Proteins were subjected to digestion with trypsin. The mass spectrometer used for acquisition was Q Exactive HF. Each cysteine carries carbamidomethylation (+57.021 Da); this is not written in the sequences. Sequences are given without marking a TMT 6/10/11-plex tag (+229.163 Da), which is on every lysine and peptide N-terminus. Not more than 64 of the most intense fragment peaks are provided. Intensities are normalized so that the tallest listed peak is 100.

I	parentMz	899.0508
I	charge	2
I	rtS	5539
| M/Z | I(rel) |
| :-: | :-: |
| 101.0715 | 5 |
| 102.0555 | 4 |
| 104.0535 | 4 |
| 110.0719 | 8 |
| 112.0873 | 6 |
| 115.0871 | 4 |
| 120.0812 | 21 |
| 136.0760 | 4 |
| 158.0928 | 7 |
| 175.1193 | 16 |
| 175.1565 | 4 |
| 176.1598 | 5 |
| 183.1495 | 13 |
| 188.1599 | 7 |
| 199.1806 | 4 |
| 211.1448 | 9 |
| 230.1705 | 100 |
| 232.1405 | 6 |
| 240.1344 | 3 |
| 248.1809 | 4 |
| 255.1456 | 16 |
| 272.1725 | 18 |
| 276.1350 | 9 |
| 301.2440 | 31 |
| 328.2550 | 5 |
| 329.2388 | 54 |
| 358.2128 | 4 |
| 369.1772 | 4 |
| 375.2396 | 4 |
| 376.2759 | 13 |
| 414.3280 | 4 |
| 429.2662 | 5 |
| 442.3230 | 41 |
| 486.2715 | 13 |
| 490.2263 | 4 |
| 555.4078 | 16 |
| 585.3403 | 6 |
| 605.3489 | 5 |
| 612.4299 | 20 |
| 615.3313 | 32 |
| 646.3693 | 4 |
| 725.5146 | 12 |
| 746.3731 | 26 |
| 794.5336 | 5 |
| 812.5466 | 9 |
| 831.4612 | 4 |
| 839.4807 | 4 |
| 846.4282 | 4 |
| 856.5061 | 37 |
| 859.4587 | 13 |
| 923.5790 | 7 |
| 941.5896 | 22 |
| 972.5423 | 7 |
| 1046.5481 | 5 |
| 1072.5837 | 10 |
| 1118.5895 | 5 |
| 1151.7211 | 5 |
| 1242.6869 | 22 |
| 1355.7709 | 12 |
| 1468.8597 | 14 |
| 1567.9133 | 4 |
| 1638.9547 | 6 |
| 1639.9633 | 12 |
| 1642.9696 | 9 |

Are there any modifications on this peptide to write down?
No reportable modification.

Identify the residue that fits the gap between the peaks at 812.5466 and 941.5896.
A difference of 129.0430 is observed; it matches glutamate (E), residue mass 129.0426.

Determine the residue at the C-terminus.
R = arginine.

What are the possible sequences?
VLLGLSEPIFQVPR
Probability correct: 99%

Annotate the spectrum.
mz,ion
230.1705,cleaved tag
329.2388,b1
442.3230,b2
856.5061,y7
301.2440,a1
941.5896,b7
1242.6869,y11
120.0812,immonium F
612.4299,b4
272.1725,y2
255.1456,y2-NH3
175.1193,y1
555.4078,b3
1468.8597,y13
183.1495,internal PI-CO
486.2715,internal PIFQ
1355.7709,y12
725.5146,b5
1072.5837,y9
276.1350,internal FQ
812.5466,b6
211.1448,internal PI
923.5790,b7-H2O
158.0928,y1-NH3
585.3403,internal PIFQV
112.0873,immonium R-NH3
1151.7211,b9
794.5336,b6-H2O
101.0715,immonium Q
358.2128,internal PIF
414.3280,a2
102.0555,immonium E
646.3693,y5
839.4807,y7-NH3

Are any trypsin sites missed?
None present.

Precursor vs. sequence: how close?
Calc. m/z 899.0454, error +6.0 ppm.

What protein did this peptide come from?
Mitofusin-1 (Mfn1, Q811U4), residues 544 to 557.

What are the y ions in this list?
y1, y2, y5, y7, y9, y11, y12 and y13.